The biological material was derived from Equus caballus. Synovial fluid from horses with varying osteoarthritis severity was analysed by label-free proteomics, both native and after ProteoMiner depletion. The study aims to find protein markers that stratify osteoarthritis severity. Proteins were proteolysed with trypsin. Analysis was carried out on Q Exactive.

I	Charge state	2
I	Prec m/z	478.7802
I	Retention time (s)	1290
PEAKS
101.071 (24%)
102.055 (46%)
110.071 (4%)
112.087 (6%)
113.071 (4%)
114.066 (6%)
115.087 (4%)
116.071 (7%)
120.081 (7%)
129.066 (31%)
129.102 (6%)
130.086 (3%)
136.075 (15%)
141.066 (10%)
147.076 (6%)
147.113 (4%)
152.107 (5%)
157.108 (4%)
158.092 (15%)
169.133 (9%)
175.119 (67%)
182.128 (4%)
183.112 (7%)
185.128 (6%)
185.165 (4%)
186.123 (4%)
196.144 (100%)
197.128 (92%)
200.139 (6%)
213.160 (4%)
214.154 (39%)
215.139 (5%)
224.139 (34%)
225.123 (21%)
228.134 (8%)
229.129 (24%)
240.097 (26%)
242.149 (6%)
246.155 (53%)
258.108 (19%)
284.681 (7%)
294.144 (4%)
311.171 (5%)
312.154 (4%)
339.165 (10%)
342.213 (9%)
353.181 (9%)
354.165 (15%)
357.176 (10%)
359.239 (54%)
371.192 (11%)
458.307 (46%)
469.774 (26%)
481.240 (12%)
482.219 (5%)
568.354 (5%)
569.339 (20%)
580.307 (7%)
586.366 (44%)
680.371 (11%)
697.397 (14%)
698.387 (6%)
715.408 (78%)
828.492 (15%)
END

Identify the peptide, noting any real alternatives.
QLEQVIAR (99%)

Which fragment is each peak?
101.071,a1
102.055,immonium E
112.087,immonium R-NH3
157.108,y1-H2O
158.092,y1-NH3
175.119,y1
185.128,int IA
185.165,int VI-CO
200.139,int QV-CO
213.160,int VI
214.154,a2
224.139,b2-H2O
225.123,b2-NH3
228.134,int QV
229.129,y2-NH3
240.097,int EQ-H2O
242.149,b2
246.155,y2
258.108,int EQ
339.165,int EQV-H2O
342.213,y3-NH3
353.181,b3-H2O
354.165,b3-NH3
357.176,int EQV
359.239,y3
371.192,b3
458.307,y4
469.774,precursor-H2O 2+
481.240,b4-H2O
482.219,b4-NH3
569.339,y5-NH3
580.307,b5-H2O
586.366,y5
697.397,y6-H2O
698.387,y6-NH3
715.408,y6
828.492,y7